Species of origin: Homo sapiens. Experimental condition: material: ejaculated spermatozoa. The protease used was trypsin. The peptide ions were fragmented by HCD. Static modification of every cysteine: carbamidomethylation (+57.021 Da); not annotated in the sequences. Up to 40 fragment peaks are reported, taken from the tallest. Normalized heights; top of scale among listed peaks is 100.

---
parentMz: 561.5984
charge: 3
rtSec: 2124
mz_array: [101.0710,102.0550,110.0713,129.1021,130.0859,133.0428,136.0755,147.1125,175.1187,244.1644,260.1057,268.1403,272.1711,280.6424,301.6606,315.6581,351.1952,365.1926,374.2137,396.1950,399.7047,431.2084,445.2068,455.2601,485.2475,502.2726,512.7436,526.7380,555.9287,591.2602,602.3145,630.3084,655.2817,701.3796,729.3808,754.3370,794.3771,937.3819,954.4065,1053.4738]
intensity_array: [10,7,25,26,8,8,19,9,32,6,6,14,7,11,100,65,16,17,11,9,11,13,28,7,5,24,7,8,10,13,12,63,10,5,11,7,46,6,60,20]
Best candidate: [-17.0265]-QRQPHVCYEQAQR, 99%
Mods: cyclisation to pyroglutamate on the N-terminus
Calculated mass: 1681.7743 Da
Share of listed intensity explained: 68%
Taxon: Homo sapiens
Marked peaks:
101.0710,immonium Q
102.0550,immonium E
110.0713,immonium H
133.0428,immonium C(cam)
136.0755,immonium Y
175.1187,y1
260.1057,internal VC
268.1403,b2
315.6581,b5²⁺
365.1926,b6²⁺
374.2137,y3
396.1950,b3
445.2068,b7²⁺
485.2475,y4-NH3
502.2726,y4
526.7380,b8²⁺
591.2602,b9²⁺
602.3145,a5
630.3084,b5
701.3796,a6
729.3808,b6
794.3771,y6
937.3819,y7-NH3
954.4065,y7
1053.4738,y8